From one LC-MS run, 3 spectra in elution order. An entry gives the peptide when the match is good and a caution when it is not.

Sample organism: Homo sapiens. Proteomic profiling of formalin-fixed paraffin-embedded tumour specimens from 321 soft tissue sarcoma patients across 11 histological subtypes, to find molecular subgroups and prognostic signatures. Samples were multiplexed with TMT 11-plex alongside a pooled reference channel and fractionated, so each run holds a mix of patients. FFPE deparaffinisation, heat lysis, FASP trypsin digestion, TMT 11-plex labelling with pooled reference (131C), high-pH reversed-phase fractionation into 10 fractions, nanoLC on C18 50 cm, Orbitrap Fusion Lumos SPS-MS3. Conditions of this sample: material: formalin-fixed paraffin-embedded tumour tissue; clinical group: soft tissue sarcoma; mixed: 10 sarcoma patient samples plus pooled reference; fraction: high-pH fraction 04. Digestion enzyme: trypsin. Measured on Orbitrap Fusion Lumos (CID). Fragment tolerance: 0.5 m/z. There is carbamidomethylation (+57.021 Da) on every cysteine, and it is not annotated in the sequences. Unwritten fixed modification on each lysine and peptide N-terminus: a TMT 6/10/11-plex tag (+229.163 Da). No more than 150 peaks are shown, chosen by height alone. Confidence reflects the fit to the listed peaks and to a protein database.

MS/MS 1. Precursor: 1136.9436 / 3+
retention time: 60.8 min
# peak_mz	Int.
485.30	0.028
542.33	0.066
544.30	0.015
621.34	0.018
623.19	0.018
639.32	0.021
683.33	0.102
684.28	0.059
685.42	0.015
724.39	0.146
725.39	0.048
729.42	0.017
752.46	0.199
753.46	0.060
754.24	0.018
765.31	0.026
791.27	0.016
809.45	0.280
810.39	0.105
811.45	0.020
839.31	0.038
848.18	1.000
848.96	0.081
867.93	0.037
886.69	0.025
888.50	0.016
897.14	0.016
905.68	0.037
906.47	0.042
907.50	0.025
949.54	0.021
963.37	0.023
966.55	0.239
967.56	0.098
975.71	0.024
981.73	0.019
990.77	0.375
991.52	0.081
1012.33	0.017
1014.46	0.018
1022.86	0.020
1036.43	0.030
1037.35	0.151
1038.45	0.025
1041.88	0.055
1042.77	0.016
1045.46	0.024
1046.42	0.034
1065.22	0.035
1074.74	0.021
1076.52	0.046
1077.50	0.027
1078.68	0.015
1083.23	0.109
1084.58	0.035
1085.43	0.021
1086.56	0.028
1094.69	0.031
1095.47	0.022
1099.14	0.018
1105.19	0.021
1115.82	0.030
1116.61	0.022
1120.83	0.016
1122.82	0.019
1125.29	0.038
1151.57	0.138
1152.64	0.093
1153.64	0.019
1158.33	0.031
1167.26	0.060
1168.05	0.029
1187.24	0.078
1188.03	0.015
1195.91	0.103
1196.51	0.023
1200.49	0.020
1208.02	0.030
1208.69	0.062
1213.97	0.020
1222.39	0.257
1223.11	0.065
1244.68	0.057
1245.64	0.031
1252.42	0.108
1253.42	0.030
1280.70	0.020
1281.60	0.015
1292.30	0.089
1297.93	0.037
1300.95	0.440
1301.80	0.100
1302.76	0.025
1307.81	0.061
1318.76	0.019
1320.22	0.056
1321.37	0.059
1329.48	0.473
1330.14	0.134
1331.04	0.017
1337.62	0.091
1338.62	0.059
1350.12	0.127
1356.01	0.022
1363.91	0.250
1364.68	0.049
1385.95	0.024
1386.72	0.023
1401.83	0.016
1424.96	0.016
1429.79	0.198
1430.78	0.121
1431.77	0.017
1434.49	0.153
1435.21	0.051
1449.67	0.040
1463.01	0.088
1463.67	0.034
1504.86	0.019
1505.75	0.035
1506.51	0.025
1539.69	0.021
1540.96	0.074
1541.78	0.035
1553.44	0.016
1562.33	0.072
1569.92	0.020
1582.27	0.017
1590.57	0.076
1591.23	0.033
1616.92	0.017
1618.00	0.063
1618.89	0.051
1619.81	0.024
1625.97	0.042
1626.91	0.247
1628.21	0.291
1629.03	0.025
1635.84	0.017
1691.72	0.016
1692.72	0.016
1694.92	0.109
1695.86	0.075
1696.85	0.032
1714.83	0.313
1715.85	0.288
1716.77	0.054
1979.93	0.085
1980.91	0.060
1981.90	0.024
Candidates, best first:
1. GPTGPIGPP[Oxidation]GPAGQP[Oxidation]GDKGEGGAP[Oxidation]GLP[Oxidation]GIAGPR	moderate
Observed mass: 3407.809 Da
Explained peaks: 848.18 (y16++); 1329.48 (y27++); 1300.95 (y26++); 990.77 (y19++); 1714.83 (b17+); 1715.85 (b17+ M+1); 809.45 (b7+); 1222.39 (b23++); 1363.91 (b26++); 966.55 (y10+); 752.46 (b6+); 1429.79 (b14+); 1434.49 (y29++); 724.39 (a6+); 1151.57 (y13+); 1430.78 (b14+ M+1); 1083.23 (y21++); 1694.92 (y16+); 1252.42 (y25++); 810.39 (b7+ M+1); 1195.91 (y24++); 683.33 (y7+); 967.56 (y10+ M+1); 1152.64 (y13+ M+1); 1337.62 (y15+); 1463.01 (y30++); 1979.93 (y19+); 991.52 (a9+); 1695.86 (y16+ M+1); 1540.96 (b30++); 542.33 (b4+); 1618.00 (b32++); 753.46 (b6+ M+1); 1167.26 (y23++); 1980.91 (y19+ M+1); 1338.62 (y15+ M+1); 684.28 (y7+ M+1); 1244.68 (b12+); 906.47 (b8+); 1065.22 (b19++); 1094.69 (y12+); 1245.64 (b12+ M+1); 485.30 (b3+); 907.50 (b8+ M+1); 949.54 (y10-NH3+); 639.32 (b5+); 1280.70 (y14+); 1281.60 (y14+ M+1)

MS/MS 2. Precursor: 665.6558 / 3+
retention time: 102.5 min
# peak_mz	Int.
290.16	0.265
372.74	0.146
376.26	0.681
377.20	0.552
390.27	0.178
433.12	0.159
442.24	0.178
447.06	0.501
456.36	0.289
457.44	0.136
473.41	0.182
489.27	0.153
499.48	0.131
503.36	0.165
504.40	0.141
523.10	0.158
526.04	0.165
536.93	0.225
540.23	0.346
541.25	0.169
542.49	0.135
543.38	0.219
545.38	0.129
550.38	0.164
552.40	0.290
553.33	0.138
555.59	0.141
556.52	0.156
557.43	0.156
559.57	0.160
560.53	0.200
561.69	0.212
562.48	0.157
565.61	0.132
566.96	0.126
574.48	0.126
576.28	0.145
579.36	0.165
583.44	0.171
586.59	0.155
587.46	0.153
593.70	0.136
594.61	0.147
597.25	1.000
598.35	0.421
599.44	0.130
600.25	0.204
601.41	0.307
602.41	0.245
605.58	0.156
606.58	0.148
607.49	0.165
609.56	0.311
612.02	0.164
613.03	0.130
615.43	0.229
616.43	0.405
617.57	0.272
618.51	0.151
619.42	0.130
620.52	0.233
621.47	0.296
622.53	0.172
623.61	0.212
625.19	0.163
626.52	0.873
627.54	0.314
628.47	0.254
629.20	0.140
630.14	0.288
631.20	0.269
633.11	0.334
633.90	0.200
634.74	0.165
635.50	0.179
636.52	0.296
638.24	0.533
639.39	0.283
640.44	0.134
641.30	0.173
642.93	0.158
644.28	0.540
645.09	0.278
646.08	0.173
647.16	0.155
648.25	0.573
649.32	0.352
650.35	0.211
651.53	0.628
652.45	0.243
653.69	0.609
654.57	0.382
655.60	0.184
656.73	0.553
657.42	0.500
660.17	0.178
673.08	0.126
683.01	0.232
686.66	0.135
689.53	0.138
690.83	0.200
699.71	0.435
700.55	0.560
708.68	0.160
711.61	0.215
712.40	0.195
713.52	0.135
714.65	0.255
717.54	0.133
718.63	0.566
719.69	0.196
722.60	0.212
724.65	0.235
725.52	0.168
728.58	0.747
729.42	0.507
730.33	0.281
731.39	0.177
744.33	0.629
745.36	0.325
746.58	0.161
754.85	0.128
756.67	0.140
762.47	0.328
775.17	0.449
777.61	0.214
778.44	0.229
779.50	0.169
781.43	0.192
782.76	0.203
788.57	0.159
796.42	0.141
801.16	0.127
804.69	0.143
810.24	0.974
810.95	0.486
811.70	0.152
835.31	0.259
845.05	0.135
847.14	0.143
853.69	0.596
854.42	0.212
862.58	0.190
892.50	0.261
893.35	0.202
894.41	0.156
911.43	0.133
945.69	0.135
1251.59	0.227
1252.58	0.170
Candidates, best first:
1. LISWYDN[Deamidated]EFGYSN[Deamidated]R	moderate
2. LISWYDN[Deamidated]EFGYSNR[Deamidated]	very weak
The site of the modification is ambiguous.
From protein: Glyceraldehyde-3-phosphate dehydrogenase (GAPDH, P04406)
Protein's organism: Homo sapiens
Observed mass: 1993.946 Da
Explained peaks, taking the likeliest candidate: 597.25 (y5+); 810.24 (b11++); 626.52 (b8++); 728.58 (b10++); 744.33 (y6+); 853.69 (b12++); 699.71 (b9++); 598.35 (y5+ M+1); 540.23 (y4+); 745.36 (y6+ M+1); 552.40 (y9++); 456.36 (b2+); 290.16 (y2+); 892.50 (b5+); 1251.59 (b8+); 543.38 (b3+); 1252.58 (b8+ M+1)

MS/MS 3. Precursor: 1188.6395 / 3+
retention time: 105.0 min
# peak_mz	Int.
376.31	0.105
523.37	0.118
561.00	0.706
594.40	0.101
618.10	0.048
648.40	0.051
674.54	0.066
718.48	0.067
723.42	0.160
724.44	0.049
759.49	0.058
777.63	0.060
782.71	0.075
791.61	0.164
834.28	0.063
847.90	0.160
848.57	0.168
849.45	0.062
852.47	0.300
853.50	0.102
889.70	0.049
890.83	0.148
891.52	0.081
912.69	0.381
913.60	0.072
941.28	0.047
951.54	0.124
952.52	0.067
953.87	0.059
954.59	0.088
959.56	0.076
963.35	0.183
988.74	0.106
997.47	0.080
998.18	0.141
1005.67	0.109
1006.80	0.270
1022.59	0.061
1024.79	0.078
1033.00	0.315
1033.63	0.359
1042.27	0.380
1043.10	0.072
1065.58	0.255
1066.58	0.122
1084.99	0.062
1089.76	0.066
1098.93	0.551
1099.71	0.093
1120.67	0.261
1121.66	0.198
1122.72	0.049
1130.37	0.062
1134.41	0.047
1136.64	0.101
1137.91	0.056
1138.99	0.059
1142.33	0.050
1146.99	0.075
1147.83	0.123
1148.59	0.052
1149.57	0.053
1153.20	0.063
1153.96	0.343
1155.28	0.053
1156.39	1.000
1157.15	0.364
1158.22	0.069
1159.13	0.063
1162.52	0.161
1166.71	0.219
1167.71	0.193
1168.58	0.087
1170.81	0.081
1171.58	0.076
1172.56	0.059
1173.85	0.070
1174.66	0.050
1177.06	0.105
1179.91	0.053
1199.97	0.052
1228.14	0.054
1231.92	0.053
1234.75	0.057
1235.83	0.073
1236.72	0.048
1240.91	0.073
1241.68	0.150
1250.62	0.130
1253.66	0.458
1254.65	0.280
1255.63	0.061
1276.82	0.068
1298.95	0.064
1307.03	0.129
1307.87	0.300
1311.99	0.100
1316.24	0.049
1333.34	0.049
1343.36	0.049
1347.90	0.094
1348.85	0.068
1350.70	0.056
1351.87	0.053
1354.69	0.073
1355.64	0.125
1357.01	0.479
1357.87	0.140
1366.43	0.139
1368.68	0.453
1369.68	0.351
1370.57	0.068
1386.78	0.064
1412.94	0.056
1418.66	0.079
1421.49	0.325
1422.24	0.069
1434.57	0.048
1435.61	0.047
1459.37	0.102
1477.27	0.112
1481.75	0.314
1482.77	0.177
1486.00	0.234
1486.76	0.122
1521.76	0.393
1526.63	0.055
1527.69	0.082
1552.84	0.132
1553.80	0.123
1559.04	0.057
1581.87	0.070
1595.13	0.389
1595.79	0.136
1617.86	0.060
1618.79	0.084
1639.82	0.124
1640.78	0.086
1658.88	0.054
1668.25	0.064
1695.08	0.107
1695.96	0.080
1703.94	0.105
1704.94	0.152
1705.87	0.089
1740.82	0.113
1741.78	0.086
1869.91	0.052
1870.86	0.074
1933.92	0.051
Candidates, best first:
1. AFAEKN[Deamidated]NLSFIETSALDSTNVEEAFK	strong
2. AFAEKNN[Deamidated]LSFIETSALDSTNVEEAFK	very weak
The site of the modification is ambiguous.
Theoretical neutral mass: 3562.8651 Da
Cleavages seen: 22 of 25
From protein: Ras-related protein Rab-11B (RAB11B, Q15907)
Protein's organism: Homo sapiens
Observed mass: 3562.897 Da
Explained peaks, taking the likeliest candidate: 1156.39 (b17++); 561.00 (b6++); 1098.93 (b16++); 1357.01 (b21++); 1253.66 (y9+); 1368.68 (y10+); 1521.76 (b24++); 1595.13 (b25++); 912.69 (b12++); 1042.27 (b15++); 1369.68 (y10+ M+1); 1421.49 (b22++); 1033.00 (b15-H2O++); 1481.75 (y11+); 852.47 (y5+); 1254.65 (y9+ M+1); 1006.80 (b14++); 1120.67 (b6+); 1065.58 (y7+); 1486.00 (b23++); 1166.71 (y8+); 1121.66 (b6+ M+1); 1167.71 (y8+ M+1); 963.35 (b13++); 1482.77 (y11+ M+1); 791.61 (b10++); 723.42 (y4+); 847.90 (b11++); 1552.84 (y12+); 1250.62 (b19++); 951.54 (y6+); 1639.82 (y13+); 1553.80 (y12+ M+1); 1066.58 (y7+ M+1); 523.37 (y2+); 1740.82 (y14+); 1005.67 (b5+); 1695.08 (b11+); 376.31 (y1+); 853.50 (y5+ M+1); 594.40 (y3+); 1347.90 (b21-H2O++ or b8+); 1741.78 (y14+ M+1); 1640.78 (y13+ M+1); 1695.96 (b11+ M+1); 1870.86 (y15+ M+1); 1581.87 (b10+); 952.52 (y6+ M+1); 674.54 (b8++); 1234.75 (b7+); 1559.04 (y24++); 1350.70 (y10-H2O+); 1351.87 (y10-H2O+ M+1); 1149.57 (y8-NH3+); 1869.91 (y15+); 648.40 (b4+); 724.44 (y4+ M+1)